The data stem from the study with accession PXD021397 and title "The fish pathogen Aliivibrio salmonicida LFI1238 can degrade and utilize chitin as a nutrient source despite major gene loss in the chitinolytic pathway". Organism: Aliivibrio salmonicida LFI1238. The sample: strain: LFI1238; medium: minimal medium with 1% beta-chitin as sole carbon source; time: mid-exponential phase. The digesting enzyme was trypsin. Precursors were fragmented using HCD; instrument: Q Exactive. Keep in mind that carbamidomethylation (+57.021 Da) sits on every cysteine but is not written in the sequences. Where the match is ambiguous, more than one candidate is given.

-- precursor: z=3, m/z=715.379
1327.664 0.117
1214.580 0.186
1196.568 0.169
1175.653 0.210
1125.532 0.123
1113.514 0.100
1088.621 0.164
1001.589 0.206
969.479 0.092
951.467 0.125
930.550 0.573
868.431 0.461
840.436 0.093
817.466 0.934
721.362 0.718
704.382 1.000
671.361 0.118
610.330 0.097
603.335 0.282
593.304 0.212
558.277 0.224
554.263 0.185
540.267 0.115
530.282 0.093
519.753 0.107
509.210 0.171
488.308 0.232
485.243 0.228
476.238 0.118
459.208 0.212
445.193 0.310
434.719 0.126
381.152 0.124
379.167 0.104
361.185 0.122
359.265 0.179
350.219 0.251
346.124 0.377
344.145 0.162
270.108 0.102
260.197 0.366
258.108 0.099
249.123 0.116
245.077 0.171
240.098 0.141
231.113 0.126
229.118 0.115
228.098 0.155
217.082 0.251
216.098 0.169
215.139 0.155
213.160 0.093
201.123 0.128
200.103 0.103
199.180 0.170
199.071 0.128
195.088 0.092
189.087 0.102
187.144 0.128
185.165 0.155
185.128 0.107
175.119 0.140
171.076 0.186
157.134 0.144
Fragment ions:
260.20 → y2
359.27 → y3
488.31 → y4
603.34 → y5
704.38 → y6
817.47 → y7
930.55 → y8
1001.59 → y9
1088.62 → y10
1175.65 → y11
213.16 → b2
350.22 → b3
593.30 → b6
721.36 → b7
361.19 → b7^2+
868.43 → b8
434.72 → b8^2+
969.48 → b9
485.24 → b9^2+
1214.58 → b12
1327.66 → b13
951.47 → b9-18
476.24 → b9-18^2+
519.75 → b10-18^2+
1125.53 → b11-18
1196.57 → b12-18
185.17 → a2
840.44 → a8
157.13 → internal AL-28
171.08 → internal TS-18
185.13 → internal AL
187.14 → internal IT-28
189.09 → internal TS
195.09 → internal HG
199.07 → internal TD-18
201.12 → internal EV-28
215.14 → internal IT
217.08 → internal TD
229.12 → internal EV
231.11 → internal FT-18
240.10 → internal EQ-18
245.08 → internal DE
249.12 → internal FT
258.11 → internal EQ
344.15 → internal DEV
346.12 → internal TDE
381.15 → internal HGGE
445.19 → internal TDEV
459.21 → internal ITDE
Proposed peptide: IVHGGEQFTSSALITDEVLK [99%]
Modified residues: none
Bond coverage: 15 of 19
Residues whose order the peaks leave open: I1-V2, G4-E6, L19-K20